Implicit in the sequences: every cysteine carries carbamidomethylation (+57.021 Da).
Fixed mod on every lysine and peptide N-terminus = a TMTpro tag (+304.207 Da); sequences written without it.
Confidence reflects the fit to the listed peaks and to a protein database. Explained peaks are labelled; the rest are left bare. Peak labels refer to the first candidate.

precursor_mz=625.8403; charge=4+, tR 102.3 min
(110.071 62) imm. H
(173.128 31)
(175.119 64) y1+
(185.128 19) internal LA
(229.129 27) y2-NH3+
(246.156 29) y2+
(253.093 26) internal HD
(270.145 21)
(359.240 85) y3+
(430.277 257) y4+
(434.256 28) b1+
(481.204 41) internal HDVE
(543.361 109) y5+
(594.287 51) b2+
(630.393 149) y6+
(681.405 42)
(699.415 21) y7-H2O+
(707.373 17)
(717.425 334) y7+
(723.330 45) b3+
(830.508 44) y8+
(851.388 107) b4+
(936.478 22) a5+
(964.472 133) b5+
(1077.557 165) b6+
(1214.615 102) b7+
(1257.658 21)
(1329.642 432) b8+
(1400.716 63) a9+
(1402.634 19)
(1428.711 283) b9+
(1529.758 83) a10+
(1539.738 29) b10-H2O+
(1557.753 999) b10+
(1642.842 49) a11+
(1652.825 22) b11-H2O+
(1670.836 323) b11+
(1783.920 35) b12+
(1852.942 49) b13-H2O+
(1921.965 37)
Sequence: ECEQILHDVELLSSLALAR
Confidence: very strong
Chemical formula: C102[13C]7H183N27[15N]2O35S
Monoisotopic mass: 2499.3328 Da
Mass error: -0.3 ppm
Matched intensity: 96%
Bonds covered: 18 of 18
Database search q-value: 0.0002
Source protein: Alpha-mannosidase 2C1 (Man2c1, P21139)
Taxon: Rattus norvegicus
Measured neutral mass: 2499.332 Da

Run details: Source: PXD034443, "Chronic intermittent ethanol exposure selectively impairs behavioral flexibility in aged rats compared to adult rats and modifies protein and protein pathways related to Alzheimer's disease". This sample is of Rattus norvegicus origin. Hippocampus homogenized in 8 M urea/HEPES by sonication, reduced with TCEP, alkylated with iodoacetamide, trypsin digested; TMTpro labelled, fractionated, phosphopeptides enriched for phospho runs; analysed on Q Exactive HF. Sample conditions: material: hippocampus; time: young adult (8 weeks old at start); tmt mix: ethanol gavage and water gavage rats; fraction: 23. The peptides come from proteins digested with trypsin. Analysis was carried out on Q Exactive HF.